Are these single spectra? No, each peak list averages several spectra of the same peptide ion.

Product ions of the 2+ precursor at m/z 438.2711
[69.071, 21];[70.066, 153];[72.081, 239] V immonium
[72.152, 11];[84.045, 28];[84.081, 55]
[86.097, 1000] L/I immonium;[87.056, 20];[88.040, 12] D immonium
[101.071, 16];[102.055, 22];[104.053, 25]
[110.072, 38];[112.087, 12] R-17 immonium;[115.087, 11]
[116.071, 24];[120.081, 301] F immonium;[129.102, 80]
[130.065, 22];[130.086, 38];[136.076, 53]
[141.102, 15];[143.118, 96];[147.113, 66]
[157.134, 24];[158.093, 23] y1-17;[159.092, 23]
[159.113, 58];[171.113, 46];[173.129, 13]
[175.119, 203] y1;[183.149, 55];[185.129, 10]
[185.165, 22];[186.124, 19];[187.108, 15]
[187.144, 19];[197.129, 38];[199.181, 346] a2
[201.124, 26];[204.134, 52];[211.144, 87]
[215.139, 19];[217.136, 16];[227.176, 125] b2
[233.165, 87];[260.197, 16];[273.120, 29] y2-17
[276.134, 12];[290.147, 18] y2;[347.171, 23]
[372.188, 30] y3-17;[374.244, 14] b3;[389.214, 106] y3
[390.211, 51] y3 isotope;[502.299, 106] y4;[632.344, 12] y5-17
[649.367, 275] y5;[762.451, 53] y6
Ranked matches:
#1 ILFLVDR (prob. 0.99)
Share of listed intensity explained: 67% | Protein: Type I restriction enzyme EcoKI endonuclease subunit (hsdR, P08956) | Protein positions: 497-503 | Stretches of unproven order: none

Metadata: The sample derives from Escherichia coli. Fragmentation method: HCD.